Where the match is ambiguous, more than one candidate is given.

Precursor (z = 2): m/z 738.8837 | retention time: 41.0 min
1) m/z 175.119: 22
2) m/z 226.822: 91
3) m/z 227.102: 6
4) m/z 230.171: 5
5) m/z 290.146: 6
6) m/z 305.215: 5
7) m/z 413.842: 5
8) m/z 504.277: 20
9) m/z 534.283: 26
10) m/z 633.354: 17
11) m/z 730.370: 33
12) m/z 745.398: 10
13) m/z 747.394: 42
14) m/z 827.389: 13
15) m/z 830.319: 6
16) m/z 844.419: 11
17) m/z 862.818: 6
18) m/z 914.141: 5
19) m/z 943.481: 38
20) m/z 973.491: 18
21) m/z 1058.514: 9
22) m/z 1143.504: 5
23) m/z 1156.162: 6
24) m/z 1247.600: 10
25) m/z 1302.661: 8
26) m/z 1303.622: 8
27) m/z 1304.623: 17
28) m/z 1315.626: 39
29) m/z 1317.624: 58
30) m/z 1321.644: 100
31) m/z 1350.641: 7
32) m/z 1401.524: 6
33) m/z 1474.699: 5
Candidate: (tmtpro)-NDVNPEITDR (prob. 99%)
Chemical formula: C55[13C]7H102N16[15N]2O23
Calculated monoisotopic mass: 1475.7541 Da
Precursor mass error: -0.8 ppm
Bonds covered: 7 of 9
Order not fixed by the main ion series: P5-E6, I7-T8
Fragment matches:
1) m/z 175.119: 22 = y(1)
2) m/z 226.822: 91 = ?
3) m/z 227.102: 6 = ?
4) m/z 230.171: 5 = ?
5) m/z 290.146: 6 = y(2)
6) m/z 305.215: 5 = tag ion
7) m/z 413.842: 5 = ?
8) m/z 504.277: 20 = y(4)
9) m/z 534.283: 26 = b(2)
10) m/z 633.354: 17 = b(3)
11) m/z 730.370: 33 = y(6)
12) m/z 745.398: 10 = ?
13) m/z 747.394: 42 = b(4)
14) m/z 827.389: 13 = y(7)-NH3
15) m/z 830.319: 6 = ?
16) m/z 844.419: 11 = y(7)
17) m/z 862.818: 6 = ?
18) m/z 914.141: 5 = ?
19) m/z 943.481: 38 = y(8)
20) m/z 973.491: 18 = b(6)
21) m/z 1058.514: 9 = y(9)
22) m/z 1143.504: 5 = ?
23) m/z 1156.162: 6 = ?
24) m/z 1247.600: 10 = ?
25) m/z 1302.661: 8 = b(9)
26) m/z 1303.622: 8 = ?
27) m/z 1304.623: 17 = ?
28) m/z 1315.626: 39 = ?
29) m/z 1317.624: 58 = ?
30) m/z 1321.644: 100 = ?
31) m/z 1350.641: 7 = ?
32) m/z 1401.524: 6 = ?
33) m/z 1474.699: 5 = ?

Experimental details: Digestion enzyme: trypsin. Measurements were performed with Orbitrap Fusion Lumos as the instrument.